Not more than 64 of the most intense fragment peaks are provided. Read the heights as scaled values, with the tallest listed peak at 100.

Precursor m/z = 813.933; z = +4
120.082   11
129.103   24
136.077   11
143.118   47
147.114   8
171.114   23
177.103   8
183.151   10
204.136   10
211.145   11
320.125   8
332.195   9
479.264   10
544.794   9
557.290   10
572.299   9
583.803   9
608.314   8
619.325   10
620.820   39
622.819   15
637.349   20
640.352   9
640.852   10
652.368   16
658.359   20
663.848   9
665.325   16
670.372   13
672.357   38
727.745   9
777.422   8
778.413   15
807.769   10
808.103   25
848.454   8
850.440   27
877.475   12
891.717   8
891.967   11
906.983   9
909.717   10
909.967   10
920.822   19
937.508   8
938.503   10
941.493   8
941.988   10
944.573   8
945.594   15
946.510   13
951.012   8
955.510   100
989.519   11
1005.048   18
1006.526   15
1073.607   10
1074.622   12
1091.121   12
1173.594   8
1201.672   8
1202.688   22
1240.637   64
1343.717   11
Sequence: GIEDAKKNM(ox)IQVPLSGTTIPHEVIGEFGAGK
Estimated confidence: 99%
PTMs: oxidation on M9; Chemical formula: C143H234N38O46S; Share of listed intensity explained: 65%; Bonds covered: 16 of 30; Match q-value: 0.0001; Observed mass: 3251.703 Da
Fragment assignments:
y19++	955.510
y12	1240.637
a2	143.118
y12++	620.820
b12++	672.357
y17++	850.440
y1-H2O	129.103
b2	171.114
y19+++	637.349
y20++	1005.048
y7	665.325
y10	1006.526
y8	778.413
b11++	622.819
y20+++	670.372
y19-H2O++	946.510
y9	877.475
b12	1343.717
internal PL	211.145
imm. F	120.082
y10-NH3	989.519
b18-NH3++	941.988
y5	479.264
internal PL-CO	183.151
y2	204.136
b12-NH3++	663.848
y4	332.195
y18++	906.983
y11++	572.299
y6	608.314
y1	147.114
b18-H2O++	941.493
b14++	777.422

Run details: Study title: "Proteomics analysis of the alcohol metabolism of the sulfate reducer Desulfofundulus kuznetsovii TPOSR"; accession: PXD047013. Taxonomy: Desulfofundulus sp. TPOSR. Sample conditions: strain: TPOSR (DSM 110707); genome: GCF_011393055.1; material: cells; treatment: lactate (20 mM) as electron donor; time: mid-exponential phase. Digestion of the proteins employed trypsin. MS2 spectra: HCD, acquired on Orbitrap Exploris 480.